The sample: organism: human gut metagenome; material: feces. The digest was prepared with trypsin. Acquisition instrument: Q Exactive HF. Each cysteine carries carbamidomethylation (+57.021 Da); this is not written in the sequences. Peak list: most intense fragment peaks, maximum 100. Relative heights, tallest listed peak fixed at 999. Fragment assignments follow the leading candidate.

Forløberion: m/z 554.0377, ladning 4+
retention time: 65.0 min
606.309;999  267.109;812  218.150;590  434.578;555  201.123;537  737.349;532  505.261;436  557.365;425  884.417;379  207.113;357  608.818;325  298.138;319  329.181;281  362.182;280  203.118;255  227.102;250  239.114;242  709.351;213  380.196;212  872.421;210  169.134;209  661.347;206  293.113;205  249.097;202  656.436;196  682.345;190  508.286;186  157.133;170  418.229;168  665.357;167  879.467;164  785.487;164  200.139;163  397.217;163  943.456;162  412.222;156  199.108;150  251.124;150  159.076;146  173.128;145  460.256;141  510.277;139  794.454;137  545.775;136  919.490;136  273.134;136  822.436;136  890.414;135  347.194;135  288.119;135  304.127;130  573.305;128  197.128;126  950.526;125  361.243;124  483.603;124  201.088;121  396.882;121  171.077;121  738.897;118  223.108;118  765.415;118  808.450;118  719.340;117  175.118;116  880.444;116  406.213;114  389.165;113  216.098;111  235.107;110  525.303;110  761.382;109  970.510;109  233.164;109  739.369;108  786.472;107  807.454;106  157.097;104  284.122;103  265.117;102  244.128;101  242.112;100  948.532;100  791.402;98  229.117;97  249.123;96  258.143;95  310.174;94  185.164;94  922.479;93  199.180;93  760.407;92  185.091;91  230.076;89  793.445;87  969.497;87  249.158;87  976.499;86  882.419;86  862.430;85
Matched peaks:
  218.150 y2
  347.194 y3
  418.229 y4
  505.261 y5
  606.309 y6
  737.349 y7
  884.417 y8
  267.109 b2
  380.196 b3
  508.286 b4
  791.402 b7
  919.490 b8
  460.256 b8^2
  573.305 b10^2
  608.818 b11^2
  406.213 b11^3
  665.357 b12^2
  738.897 b13^2
  200.139 y2-H2O
  201.123 y2-NH3
  329.181 y3-H2O
  244.128 y5-H2O^2
  719.340 y7-H2O
  249.097 b2-H2O
  362.182 b3-H2O
  239.114 a2
  159.076 SA internal
  199.108 PE-CO internal
  201.088 EA internal
  227.102 PE internal
  258.143 EK internal
  284.122 PGE internal
  288.119 SAE internal
  298.138 PEA internal
  389.165 TSAE internal
  412.222 KPGE internal
Call: HELKPGEKPEAIFMTSAEAK, 99%
PTMs: none | Explained intensity: 50% | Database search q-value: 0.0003 | Neutral mass: 2212.122 Da